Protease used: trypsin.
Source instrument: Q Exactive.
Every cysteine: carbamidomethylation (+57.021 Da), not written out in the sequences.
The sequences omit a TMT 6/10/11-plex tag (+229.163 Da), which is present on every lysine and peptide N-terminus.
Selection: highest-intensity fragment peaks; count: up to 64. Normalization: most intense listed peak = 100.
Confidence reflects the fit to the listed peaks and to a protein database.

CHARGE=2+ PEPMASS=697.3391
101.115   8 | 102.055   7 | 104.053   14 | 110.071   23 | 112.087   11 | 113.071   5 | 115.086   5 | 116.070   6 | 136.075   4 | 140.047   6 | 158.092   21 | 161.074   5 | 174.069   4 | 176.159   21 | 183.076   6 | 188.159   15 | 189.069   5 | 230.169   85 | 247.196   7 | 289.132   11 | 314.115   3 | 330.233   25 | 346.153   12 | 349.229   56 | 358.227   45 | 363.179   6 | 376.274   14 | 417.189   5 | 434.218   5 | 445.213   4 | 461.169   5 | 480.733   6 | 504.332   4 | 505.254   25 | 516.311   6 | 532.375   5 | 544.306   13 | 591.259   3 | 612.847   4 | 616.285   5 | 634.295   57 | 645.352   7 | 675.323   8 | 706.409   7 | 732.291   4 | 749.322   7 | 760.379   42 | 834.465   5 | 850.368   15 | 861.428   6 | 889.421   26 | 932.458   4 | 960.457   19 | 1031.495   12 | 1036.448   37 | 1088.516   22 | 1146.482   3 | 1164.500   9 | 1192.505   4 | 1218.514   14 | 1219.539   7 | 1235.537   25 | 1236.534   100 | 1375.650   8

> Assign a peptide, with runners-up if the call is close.
#1 QWTDEAAGMR 99%

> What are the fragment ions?
102.06 = imm E, 104.05 = imm M, 112.09 = imm R-NH3, 158.09 = y1-NH3, 161.07 = internal-GM-CO, 189.07 = internal-GM, 230.17 = whole tag, 289.13 = y2-NH3, 330.23 = a1, 346.15 = y3-NH3, 358.23 = b1, 363.18 = y3, 417.19 = y4-NH3, 434.22 = y4, 505.25 = y5, 516.31 = a2, 544.31 = b2, 616.29 = y6-H2O, 634.30 = y6, 645.35 = b3, 732.29 = y7-NH3, 749.32 = y7, 760.38 = b4, 850.37 = y8, 861.43 = a5, 889.42 = b5, 932.46 = a6, 960.46 = b6, 1031.50 = b7, 1036.45 = y9, 1088.52 = b8

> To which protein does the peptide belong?
NodB homology domain-containing protein (NEMVEDRAFT_v1g140878, A7T0W4), residues 112 to 121.

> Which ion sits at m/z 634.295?
It is y6 at m/z 634.295: the last 6 residues (EAAGMR), charge 1+.